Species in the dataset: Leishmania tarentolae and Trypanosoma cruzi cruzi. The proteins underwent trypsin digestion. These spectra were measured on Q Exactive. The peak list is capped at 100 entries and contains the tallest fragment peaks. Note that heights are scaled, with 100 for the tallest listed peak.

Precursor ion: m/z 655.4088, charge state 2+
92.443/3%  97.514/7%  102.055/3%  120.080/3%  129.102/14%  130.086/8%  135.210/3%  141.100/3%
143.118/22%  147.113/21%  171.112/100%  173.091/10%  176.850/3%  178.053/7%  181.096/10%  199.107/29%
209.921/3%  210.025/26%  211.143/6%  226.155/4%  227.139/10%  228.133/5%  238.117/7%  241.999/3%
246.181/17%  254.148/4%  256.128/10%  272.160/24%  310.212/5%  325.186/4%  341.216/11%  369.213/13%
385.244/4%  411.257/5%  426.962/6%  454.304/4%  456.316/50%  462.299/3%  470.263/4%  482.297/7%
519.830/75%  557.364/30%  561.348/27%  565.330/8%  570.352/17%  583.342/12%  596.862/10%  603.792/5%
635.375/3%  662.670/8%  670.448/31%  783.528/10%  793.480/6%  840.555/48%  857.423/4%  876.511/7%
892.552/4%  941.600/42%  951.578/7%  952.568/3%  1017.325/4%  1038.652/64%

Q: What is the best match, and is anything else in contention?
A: VATPTGLITPIVK - 99%

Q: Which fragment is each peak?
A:
129.102,y1-H2O
130.086,y1-NH3
143.118,a2
147.113,y1
171.112,b2
173.091,internal AT
181.096,internal TP-H2O
199.107,internal TP
211.143,internal PI
238.117,internal PTG-H2O
246.181,y2
254.148,b3-H2O
256.128,internal PTG
272.160,b3
310.212,internal PIV
341.216,a4
369.213,b4
385.244,internal TGLI
411.257,internal TPIV
456.316,y4
462.299,y9-H2O(2+)
470.263,b5
482.297,internal PTGLI
519.830,y10(2+)
557.364,y5
561.348,y11-H2O(2+)
570.352,y11(2+)
583.342,internal PTGLIT
596.862,y12-H2O(2+)
670.448,y6
783.528,y7
840.555,y8
941.600,y9
1038.652,y10